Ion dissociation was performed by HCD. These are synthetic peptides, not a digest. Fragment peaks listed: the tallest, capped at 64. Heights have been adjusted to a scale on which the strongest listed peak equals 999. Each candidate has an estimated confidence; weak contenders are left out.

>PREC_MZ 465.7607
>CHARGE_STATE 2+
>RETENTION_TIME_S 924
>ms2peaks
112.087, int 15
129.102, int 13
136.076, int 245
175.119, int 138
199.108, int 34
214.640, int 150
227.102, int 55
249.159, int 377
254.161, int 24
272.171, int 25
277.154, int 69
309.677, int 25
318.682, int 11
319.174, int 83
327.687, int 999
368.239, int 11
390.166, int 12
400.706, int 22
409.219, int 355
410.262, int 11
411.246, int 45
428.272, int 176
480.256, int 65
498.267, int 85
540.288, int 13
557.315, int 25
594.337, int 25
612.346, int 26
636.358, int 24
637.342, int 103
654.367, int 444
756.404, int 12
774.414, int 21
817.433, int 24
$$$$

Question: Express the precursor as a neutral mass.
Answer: 929.507 Da [(m/z − 1.00728) × 2].

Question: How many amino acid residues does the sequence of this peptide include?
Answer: Length: 7 residues.

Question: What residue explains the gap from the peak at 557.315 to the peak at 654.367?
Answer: Difference 97.052, in line with proline (P) (residue mass 97.053).

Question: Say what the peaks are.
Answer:
175.119 y(1) +R
428.272 y(3) +PR
557.315 y(4) +E
654.367 y(5) +P
327.687 y(5) 2+
817.433 y(6) +Y
409.219 y(6) 2+
277.154 b(2) +IY
756.404 b(6)
410.262 y(3)-H2O
411.246 y(3)-NH3
540.288 y(4)-NH3
636.358 y(5)-H2O
637.342 y(5)-NH3
318.682 y(5)-H2O 2+
319.174 y(5)-NH3 2+
400.706 y(6)-NH3 2+
249.159 a(2)
199.108 int. PE-CO
227.102 int. PE
254.161 int. PR
390.166 int. YPE
480.256 int. PEPR
112.087 Imm-R-NH3
136.076 Imm-Y

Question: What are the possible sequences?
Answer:
* IYPEPRR (99%)

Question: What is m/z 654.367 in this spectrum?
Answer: That peak, m/z 654.367, is y(5): the last 5 residues (PEPRR), charge 1+.

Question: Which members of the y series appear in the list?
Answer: y1, y3, y4, y5 and y6.